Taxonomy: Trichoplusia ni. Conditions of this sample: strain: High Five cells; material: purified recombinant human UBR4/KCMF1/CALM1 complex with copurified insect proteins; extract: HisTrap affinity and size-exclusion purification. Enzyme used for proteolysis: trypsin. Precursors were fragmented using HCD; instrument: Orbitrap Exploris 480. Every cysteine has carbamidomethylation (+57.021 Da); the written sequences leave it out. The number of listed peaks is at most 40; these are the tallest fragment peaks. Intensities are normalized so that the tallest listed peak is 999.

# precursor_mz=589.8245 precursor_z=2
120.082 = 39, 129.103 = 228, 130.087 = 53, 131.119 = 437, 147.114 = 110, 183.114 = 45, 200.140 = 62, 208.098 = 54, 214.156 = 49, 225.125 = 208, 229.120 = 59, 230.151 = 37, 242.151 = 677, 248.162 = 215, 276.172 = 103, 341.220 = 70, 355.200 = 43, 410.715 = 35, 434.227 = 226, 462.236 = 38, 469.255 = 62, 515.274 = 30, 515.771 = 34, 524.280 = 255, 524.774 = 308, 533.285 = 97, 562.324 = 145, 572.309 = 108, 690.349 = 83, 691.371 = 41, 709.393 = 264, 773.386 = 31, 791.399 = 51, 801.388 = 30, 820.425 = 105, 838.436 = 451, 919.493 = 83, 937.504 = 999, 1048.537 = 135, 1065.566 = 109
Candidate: IQVEFKGETK
Chance of being right: 99%
Competing matches: none
Modifications: none
Elemental formula: C53H87N13O17
Theoretical neutral mass: 1177.6343 Da
Matched intensity: 84%
Bond coverage: 8 of 9
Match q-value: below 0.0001
Fragment ions: {"937.504": "y8", "242.151": "b2", "838.436": "y7", "524.774": "y9-NH3++", "709.393": "y6", "524.280": "y9-H2O++", "129.103": "y1-H2O", "434.227": "y4", "248.162": "y2", "225.125": "b2-NH3", "562.324": "y5", "1048.537": "y9-NH3", "147.114": "y1", "1065.566": "y9", "820.425": "y7-H2O", "276.172": "FK internal", "533.285": "y9++", "919.493": "y8-H2O", "341.220": "b3", "469.255": "y8++", "229.120": "VE internal", "130.087": "y1-NH3", "214.156": "a2", "355.200": "y6++", "120.082": "immonium F", "462.236": "EFKG internal", "230.151": "y2-H2O", "410.715": "y7-H2O++"}